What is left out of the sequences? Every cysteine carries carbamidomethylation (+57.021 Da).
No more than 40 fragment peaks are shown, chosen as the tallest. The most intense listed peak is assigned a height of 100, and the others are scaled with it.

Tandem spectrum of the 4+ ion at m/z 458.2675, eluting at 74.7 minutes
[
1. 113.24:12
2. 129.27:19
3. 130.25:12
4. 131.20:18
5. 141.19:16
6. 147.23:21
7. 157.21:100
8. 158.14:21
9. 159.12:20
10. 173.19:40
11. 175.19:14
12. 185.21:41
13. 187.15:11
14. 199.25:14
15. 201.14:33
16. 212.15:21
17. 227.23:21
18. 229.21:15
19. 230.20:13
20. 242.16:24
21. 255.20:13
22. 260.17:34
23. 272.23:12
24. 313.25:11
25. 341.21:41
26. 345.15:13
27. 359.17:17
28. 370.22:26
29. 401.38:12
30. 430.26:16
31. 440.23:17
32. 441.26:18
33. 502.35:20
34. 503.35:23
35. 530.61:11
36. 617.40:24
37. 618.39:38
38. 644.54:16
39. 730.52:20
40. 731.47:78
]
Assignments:
147.23 → y1 +K
260.17 → y2 +L
187.15 → y3^2 +L
530.61 → y9^2
644.54 → y11^2 +VE
430.26 → b5
242.16 → y2-H2O
141.19 → b2-H2O
212.15 → b3-H2O
Leading candidate: GTAISLVEAHDHLLLLK
Conf.: very strong
Theoretical neutral mass: 1829.0411 Da
Intensity explained: 18%
Order not fixed by the main ion series: G1-S5, V7-E8, A9-L14

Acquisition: Species of origin: Salmonella phage SPN3US. Conditions of this sample: material: cells; medium: M9CA medium with glucose. The proteins were cleaved with trypsin. Spectrometer: Orbitrap Fusion Lumos. Low-resolution MS/MS; allow 0.5 m/z on fragment masses.